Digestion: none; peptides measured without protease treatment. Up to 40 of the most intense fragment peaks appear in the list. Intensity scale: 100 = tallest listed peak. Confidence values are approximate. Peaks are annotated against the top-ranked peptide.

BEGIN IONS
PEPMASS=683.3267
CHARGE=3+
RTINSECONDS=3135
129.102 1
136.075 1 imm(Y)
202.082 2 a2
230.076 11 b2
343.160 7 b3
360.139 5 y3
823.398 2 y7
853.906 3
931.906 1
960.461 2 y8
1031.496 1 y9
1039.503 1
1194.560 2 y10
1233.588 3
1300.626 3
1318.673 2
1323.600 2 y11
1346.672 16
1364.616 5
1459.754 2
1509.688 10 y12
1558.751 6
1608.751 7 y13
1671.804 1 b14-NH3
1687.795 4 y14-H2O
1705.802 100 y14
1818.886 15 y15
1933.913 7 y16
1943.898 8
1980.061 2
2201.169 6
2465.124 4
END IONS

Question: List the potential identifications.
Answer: NDLPVWEYAHRHGIPDE
Match confidence: 0.99

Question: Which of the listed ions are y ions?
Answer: y3, y7, y8, y9, y10, y11, y12, y13, y14, y15 and y16.

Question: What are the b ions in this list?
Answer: b2 and b3.